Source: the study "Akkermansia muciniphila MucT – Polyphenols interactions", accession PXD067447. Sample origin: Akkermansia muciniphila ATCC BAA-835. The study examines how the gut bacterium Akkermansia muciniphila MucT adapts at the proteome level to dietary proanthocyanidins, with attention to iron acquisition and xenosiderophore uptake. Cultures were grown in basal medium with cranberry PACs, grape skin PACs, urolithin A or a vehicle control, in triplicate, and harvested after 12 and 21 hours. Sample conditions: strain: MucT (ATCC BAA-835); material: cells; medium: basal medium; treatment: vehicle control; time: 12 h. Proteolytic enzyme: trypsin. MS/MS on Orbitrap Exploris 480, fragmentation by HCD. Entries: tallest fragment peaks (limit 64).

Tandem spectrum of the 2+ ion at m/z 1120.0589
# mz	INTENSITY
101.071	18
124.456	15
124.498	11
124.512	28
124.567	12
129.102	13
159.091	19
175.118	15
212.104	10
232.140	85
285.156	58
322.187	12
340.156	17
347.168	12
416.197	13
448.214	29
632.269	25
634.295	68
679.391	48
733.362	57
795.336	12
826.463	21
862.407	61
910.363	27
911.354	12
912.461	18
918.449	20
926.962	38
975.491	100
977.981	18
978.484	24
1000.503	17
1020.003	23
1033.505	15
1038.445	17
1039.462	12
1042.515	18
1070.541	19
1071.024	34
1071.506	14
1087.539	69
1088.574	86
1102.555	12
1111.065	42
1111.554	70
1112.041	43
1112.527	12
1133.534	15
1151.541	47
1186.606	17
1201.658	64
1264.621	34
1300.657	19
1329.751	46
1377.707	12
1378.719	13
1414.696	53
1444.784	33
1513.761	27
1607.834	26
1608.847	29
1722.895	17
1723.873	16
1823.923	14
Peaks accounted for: 175.12 = y1 | 232.14 = y2 | 347.17 = y3 | 448.21 = y4 | 634.30 = y5 | 733.36 = y6 | 862.41 = y7 | 975.49 = y8 | 1088.57 = y9 | 1201.66 = y10 | 1329.75 = y11 | 1444.78 = y12 | 1607.83 = y13 | 1823.92 = y15 | 912.46 = y15²⁺ | 977.98 = y16²⁺ | 285.16 = b3 | 416.20 = b4 | 632.27 = b6 | 795.34 = b7 | 910.36 = b8 | 1151.54 = b10 | 1264.62 = b11 | 1377.71 = b12 | 1033.51 = y17-NH3²⁺ | 1133.53 = b10-H2O | 129.10 = a2 | 1111.55 = precursor-NH3²⁺ | 101.07 = immonium Q | 159.09 = immonium W | 978.48 = y16²⁺ isotope | 1378.72 = b12 isotope | 1608.85 = y13 isotope
What it could be:
#1 VGQMTDYDKLILEVWTDGR, 99%
Chemical formula: C99H155N25O32S | Monoisotopic mass: 2238.0991 Da | Error: +1.9 ppm | Matched intensity: 62% | Bond coverage: 15 of 18 | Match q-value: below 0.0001 | Measured neutral mass: 2238.103 Da